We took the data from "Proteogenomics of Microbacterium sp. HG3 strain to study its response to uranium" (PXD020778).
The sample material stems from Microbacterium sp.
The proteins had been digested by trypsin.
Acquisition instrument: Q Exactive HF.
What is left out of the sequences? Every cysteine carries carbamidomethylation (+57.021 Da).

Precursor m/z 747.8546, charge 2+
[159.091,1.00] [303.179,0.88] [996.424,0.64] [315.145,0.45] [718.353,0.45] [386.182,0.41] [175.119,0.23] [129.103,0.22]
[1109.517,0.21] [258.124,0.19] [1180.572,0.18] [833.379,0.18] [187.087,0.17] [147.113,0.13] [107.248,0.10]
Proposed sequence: GAWALYDGTAADQR, 0.99
Formula: C65H95N19O22
Monoisotopic mass: 1493.6899 Da
Explained intensity: 89%
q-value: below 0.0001
Assigned peaks: 175.119 = y1+, 303.179 = y2+, 718.353 = y7+, 833.379 = y8+, 996.424 = y9+, 1109.517 = y10+, 1180.572 = y11+, 315.145 = b3+, 386.182 = b4+, 258.124 = int(AW), 159.091 = imm. W